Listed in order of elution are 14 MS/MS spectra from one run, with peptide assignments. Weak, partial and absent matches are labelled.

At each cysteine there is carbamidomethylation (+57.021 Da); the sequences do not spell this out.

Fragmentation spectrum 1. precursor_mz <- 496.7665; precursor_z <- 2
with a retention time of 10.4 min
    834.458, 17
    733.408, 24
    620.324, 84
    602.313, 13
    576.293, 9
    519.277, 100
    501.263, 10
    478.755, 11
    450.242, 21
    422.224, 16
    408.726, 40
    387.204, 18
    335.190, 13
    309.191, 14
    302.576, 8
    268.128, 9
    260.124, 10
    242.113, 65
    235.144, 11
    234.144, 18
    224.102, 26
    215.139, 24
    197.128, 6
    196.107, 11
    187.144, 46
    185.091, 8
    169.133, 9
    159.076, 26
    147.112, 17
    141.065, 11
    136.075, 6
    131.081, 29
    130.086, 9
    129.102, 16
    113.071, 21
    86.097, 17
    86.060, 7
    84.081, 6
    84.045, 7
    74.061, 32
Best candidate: SATELISGSK, probability 35%; or SAETLISGSK, probability 15%
The order of two neighbouring residues is in doubt.
Peak annotations for the leading candidate:
147.112: y1
234.144: y2
733.408: y7
834.458: y8
159.076: b2
260.124: b3
129.102: y1-18
130.086: y1-17
408.726: y8-18(2+)
141.065: b2-18
242.113: b3-18
131.081: a2
74.061: immonium T
84.045: immonium E-18
84.081: immonium K-17
86.097: immonium L/I

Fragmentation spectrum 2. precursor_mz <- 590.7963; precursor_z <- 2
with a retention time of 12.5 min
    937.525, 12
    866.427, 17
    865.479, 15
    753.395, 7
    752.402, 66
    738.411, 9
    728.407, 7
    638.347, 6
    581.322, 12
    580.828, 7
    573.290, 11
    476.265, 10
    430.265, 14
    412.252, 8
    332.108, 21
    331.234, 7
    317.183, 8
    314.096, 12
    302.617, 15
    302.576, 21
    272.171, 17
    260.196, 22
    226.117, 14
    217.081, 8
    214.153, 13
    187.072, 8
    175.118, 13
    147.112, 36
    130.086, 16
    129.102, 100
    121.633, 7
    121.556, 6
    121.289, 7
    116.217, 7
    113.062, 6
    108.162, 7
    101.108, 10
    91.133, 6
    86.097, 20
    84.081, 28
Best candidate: ADKNYEEAIK, probability 90%
Peak annotations:
147.112: y1
260.196: y2
331.234: y3
866.427: y7
187.072: b2
129.102: y1-18
130.086: y1-17
84.081: immonium K-17
86.097: immonium L/I
101.108: immonium K

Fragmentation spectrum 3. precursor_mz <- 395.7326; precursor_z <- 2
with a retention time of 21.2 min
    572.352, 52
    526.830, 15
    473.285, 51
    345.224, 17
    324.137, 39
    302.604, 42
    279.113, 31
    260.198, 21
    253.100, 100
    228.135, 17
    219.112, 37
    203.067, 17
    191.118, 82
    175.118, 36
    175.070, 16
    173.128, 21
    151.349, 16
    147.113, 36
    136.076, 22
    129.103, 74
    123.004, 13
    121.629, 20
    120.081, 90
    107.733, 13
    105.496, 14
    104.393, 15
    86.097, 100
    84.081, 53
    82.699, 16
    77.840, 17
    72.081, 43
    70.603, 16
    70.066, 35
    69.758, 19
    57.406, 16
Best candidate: AFVQAVR, probability 75%
Peak annotations:
175.118: y1
345.224: y3
473.285: y4
572.352: y5
219.112: b2
191.118: a2
72.081: immonium V
120.081: immonium F

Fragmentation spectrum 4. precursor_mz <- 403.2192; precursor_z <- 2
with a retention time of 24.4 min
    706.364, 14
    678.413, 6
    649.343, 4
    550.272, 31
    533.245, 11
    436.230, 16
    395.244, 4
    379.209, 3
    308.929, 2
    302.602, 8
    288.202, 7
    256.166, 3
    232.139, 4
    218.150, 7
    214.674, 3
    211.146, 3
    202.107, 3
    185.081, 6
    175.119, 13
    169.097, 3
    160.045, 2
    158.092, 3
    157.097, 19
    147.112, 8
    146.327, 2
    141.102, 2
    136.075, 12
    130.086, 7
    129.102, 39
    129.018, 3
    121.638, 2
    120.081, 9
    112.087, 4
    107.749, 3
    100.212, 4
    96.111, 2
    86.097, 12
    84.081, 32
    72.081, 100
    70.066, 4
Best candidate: unassigned

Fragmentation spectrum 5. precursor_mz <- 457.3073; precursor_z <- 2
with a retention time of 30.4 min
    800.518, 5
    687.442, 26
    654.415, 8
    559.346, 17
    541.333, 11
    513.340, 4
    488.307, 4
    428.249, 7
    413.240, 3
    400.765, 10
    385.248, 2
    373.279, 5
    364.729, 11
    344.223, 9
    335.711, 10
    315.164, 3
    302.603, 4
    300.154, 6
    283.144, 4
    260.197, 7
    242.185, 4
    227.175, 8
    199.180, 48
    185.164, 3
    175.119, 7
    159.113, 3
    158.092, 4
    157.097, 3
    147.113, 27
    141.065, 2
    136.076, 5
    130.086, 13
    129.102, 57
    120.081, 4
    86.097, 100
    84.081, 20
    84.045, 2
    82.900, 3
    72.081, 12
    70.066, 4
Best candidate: LLKADLLK, probability 99%
Peak annotations:
147.113: y1
260.197: y2
373.279: y3
488.307: y4
559.346: y5
687.442: y6
344.223: y6(2+)
800.518: y7
400.765: y7(2+)
227.175: b2
541.333: b5
654.415: b6
129.102: y1-18
130.086: y1-17
242.185: y2-18
335.711: y6-17(2+)
199.180: a2
513.340: a5
300.154: int(ADL)
315.164: int(KAD)
413.240: int(ADLL)
428.249: int(LKAD)
84.081: immonium K-17
86.097: immonium L/I

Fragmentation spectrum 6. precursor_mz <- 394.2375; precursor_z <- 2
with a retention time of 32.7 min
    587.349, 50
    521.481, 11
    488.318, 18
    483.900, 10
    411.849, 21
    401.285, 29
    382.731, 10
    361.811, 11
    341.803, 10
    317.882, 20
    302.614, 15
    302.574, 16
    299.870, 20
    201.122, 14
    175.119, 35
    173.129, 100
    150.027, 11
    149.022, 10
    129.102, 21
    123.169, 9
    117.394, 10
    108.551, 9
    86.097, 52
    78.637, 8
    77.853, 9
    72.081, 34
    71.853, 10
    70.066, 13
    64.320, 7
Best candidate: unassigned

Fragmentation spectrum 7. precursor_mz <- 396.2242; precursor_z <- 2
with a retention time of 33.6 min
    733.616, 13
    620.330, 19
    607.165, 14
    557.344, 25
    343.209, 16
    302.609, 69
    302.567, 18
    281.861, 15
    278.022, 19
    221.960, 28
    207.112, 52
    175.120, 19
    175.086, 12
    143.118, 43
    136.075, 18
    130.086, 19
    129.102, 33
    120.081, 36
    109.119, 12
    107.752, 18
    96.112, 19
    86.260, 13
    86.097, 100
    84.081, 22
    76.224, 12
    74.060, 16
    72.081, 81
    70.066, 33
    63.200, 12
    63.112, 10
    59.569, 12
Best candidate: not identified

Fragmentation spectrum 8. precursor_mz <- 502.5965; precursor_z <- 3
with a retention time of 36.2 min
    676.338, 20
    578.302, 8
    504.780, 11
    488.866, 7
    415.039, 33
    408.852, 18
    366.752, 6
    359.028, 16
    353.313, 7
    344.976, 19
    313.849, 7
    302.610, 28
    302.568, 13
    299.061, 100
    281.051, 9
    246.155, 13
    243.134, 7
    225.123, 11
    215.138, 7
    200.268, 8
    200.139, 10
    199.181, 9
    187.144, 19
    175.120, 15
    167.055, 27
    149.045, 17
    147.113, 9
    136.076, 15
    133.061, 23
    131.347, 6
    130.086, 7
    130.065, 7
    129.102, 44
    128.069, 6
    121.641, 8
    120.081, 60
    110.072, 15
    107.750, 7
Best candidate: unassigned

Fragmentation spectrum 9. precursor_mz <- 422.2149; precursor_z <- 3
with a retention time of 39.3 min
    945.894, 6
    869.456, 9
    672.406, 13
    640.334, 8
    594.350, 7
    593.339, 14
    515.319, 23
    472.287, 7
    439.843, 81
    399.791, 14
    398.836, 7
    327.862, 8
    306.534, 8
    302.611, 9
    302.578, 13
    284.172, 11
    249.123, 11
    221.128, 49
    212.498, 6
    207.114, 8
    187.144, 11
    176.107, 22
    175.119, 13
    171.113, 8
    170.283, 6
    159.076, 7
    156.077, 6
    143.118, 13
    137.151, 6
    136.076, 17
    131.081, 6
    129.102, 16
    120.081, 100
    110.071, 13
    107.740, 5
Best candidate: FTFSAADAGLHK, probability 50%
Peak annotations:
284.172: y2
640.334: y6
869.456: y9
249.123: b2
129.102: y1-18
221.128: a2
110.071: immonium H
120.081: immonium F

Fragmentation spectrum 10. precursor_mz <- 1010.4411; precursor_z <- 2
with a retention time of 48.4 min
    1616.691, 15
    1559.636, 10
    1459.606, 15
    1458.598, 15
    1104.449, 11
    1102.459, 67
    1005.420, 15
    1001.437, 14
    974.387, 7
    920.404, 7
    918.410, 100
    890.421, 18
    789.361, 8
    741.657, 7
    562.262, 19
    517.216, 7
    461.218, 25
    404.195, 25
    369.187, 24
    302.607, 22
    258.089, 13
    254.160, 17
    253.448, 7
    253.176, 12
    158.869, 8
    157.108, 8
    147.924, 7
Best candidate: no confident match

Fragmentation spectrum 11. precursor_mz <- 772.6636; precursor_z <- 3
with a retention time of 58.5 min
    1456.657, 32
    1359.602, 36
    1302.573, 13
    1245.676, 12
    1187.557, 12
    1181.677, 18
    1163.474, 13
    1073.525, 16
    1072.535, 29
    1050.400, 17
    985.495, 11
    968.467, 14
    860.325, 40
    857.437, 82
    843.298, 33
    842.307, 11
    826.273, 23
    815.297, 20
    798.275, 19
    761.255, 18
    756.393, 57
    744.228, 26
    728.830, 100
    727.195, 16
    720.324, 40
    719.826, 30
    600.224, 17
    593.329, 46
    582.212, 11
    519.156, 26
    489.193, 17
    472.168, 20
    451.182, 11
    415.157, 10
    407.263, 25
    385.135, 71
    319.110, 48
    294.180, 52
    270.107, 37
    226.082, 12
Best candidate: no reliable match

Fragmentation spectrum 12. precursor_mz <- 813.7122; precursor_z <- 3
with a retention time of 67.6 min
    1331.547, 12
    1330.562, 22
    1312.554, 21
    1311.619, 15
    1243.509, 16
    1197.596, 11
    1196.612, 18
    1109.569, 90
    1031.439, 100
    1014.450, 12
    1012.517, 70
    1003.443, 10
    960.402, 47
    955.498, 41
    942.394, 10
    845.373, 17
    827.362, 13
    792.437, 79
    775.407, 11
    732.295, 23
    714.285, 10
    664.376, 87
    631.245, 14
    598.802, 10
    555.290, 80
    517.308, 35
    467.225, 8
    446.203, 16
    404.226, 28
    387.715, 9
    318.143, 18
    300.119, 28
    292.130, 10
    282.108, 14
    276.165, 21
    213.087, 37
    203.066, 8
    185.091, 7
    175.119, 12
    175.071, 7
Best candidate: unassigned

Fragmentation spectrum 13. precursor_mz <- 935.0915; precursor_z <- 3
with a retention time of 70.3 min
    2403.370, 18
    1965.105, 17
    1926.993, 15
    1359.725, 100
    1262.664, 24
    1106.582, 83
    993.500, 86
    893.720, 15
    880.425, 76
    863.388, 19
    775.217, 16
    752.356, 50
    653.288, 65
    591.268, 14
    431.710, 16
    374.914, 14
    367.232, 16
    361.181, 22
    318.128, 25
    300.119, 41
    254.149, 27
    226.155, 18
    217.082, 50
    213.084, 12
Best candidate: unknown

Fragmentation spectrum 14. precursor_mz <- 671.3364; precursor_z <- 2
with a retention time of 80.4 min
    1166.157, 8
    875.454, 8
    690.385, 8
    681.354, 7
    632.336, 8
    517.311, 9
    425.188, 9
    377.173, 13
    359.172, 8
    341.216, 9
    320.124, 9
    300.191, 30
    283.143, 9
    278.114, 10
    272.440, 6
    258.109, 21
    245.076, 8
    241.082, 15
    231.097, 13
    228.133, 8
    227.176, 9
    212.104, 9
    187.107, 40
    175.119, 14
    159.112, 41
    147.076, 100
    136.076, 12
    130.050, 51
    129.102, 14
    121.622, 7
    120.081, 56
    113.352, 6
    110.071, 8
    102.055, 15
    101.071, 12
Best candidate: SVLLNYFQTEQ, probability 65%
Peak annotations:
147.076: y1
377.173: y3
187.107: b2
300.191: b3
690.385: b6
130.050: y1-17
258.109: y2-18
159.112: a2
227.176: int(LL)
228.133: int(LN)
231.097: int(TE)
278.114: int(NY)
341.216: int(LLN)
101.071: immonium Q
102.055: immonium E
120.081: immonium F
136.076: immonium Y

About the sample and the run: organism=Aspergillus brasiliensis CBS 101740. Proteins briefly migrated in SDS-PAGE, excised as a single band, cysteines alkylated, trypsin digested; label-free LC-MS/MS on a Q Exactive HF. Sample details: strain: CBS 101740; material: conidia; treatment: untreated control; dose: 0 J/cm2. Protein cleavage by trypsin. Instrument | Q Exactive HF.